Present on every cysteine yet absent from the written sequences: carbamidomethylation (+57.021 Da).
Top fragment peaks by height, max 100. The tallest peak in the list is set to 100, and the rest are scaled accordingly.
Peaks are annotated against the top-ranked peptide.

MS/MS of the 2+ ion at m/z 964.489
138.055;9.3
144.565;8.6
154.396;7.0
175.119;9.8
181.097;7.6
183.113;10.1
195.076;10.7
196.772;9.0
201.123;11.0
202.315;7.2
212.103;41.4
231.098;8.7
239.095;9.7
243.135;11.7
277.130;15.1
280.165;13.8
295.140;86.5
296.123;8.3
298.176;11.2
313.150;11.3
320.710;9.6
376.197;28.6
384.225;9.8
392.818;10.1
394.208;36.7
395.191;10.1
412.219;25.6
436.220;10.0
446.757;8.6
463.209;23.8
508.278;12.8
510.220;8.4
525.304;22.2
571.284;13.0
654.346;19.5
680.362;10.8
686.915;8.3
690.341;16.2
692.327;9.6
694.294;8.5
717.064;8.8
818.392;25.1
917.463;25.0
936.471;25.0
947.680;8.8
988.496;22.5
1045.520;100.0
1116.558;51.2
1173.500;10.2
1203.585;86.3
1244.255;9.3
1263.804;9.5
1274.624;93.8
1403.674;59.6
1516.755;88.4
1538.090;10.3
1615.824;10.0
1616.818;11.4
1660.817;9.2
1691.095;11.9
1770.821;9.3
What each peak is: y1 +R (175.119), y4 +CAG (463.209), y6 +NL (690.341), y7 +Q (818.392), y8 +V (917.463), y9 +A (988.496), y10 +G (1045.520), y11 +A (1116.558), y12 +S (1203.585), y13 +A (1274.624), y14 +E (1403.674), y15 +L (1516.755), y16 +V (1615.824), b2 +NP (212.103), b3 +T (313.150), b4 +V (412.219), b5 +L (525.304), b6 +E (654.346), b2-NH3 (195.076), b3-H2O (295.140), b3-NH3 (296.123), b4-H2O (394.208), b4-NH3 (395.191), b5-NH3 (508.278), a4 (384.225), internal TV-H2O (183.113), internal TV (201.123), internal LE (243.135), internal PTV-H2O (280.165), internal PTV (298.176), y16 iso1 (1616.818)
Proposed sequence: NPTVLEASAGAVQNLCAGR 0.99
Modifications: only the fixed ones | Calculated monoisotopic mass: 1926.9582 Da | Matched intensity: 75% | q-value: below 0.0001 | Neutral mass: 1926.963 Da

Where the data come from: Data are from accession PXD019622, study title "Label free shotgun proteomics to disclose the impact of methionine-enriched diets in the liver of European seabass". Sample origin: Dicentrarchus labrax. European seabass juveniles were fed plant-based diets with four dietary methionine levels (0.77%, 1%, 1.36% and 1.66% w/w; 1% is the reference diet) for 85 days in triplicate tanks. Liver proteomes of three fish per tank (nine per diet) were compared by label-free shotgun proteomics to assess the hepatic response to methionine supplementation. Recorded for this sample: material: liver; time: 85 days of feeding. Digestion was done with trypsin. MS/MS acquired on Q Exactive.